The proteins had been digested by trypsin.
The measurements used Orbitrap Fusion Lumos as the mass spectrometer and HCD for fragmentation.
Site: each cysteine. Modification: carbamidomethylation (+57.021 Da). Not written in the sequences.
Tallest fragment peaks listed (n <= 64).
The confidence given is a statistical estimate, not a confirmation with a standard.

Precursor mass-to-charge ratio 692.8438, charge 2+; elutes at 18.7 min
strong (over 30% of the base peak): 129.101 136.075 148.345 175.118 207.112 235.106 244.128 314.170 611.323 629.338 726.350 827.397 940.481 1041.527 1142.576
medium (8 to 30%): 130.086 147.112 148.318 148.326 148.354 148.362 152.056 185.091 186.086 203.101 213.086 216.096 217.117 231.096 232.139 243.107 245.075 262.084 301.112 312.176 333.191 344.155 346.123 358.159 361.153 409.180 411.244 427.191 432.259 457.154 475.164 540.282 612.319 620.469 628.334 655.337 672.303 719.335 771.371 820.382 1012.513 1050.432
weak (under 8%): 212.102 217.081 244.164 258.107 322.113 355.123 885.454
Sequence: GGQTTLTDAEVHR (confident, 99%)
Modifications: none; Chemical formula: C56H93N19O22; Backbone bonds with an ion: 10 of 12; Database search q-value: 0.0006; Residues the ladder does not order: G1-Q3
Assignments:
175.118	y1
243.107	b3
312.176	y2
344.155	b4
411.244	y3
427.191	b5-H2O
540.282	y4
611.323	y5
726.350	y6
827.397	y7
940.481	y8
1041.527	y9
1142.576	y10
Apparently also in the isolation window: GQDAAGIVTSHDGR, 2+, precursor 692.33. Ions: b2 186.086, y2 232.139, b3 301.112, y6 672.303, y7 771.371, y10 1012.513